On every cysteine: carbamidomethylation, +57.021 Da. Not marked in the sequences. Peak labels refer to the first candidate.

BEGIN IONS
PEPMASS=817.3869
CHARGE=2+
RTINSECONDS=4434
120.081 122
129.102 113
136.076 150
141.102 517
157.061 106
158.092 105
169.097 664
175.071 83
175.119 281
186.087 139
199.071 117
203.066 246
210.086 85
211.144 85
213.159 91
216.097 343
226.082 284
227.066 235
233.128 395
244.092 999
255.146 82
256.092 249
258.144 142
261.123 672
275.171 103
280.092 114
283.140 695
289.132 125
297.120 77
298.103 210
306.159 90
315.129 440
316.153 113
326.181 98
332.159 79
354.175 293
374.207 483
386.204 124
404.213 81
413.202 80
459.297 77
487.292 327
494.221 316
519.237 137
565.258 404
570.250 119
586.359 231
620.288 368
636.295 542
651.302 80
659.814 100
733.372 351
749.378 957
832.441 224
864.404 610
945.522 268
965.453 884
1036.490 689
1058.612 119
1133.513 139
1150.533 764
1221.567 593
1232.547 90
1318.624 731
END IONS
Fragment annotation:
m/z 141.10: internal PA-CO
m/z 158.09: y(1)-NH3
m/z 169.10: internal PA
m/z 175.07: a(2)
m/z 175.12: y(1)
m/z 186.09: internal AN
m/z 203.07: b(2)
m/z 211.14: internal LP
m/z 283.14: internal PAN
m/z 289.13: y(2)-NH3
m/z 306.16: y(2)
m/z 316.15: b(3)
m/z 354.18: internal PANA
m/z 413.20: b(4)
m/z 494.22: y(4)
m/z 565.26: y(5)
m/z 570.25: internal PANATD
m/z 636.30: y(6)
m/z 651.30: b(7)-H2O
m/z 659.81: y(13)^2
m/z 749.38: y(7)
m/z 864.40: y(8)
m/z 965.45: y(9)
m/z 1036.49: y(10)
m/z 1133.51: y(11)-NH3
m/z 1150.53: y(11)
m/z 1221.57: y(12)
m/z 1318.62: y(13)
Rank 1: SDLPANATDLAAGMMR, probability 99%
Modifications: none | Formula: C66H112N20O24S2 | Theoretical neutral mass: 1632.7600 Da | Cleavages seen: 13 of 15 | Protein: Lipoprotein (TDE_1190, Q73NG3) | Location: 86-101 | Residues the ladder does not order: S1-D2, G13-M14
Probably co-isolated: NEAPYILVITDEQK (2+), giving b(2) 244.09, y(2) 275.17, b(3) 315.13, y(3) 404.21, y(4) 519.24, y(5) 620.29, y(6) 733.37, y(7) 832.44, y(8) 945.52, y(9) 1058.61

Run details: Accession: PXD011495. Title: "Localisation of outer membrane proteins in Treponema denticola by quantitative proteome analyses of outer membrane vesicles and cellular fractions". The sample is from Treponema denticola ATCC 35405. Experimental condition: strain: ATCC 35405. Digestion protease: trypsin. Spectra from Q Exactive.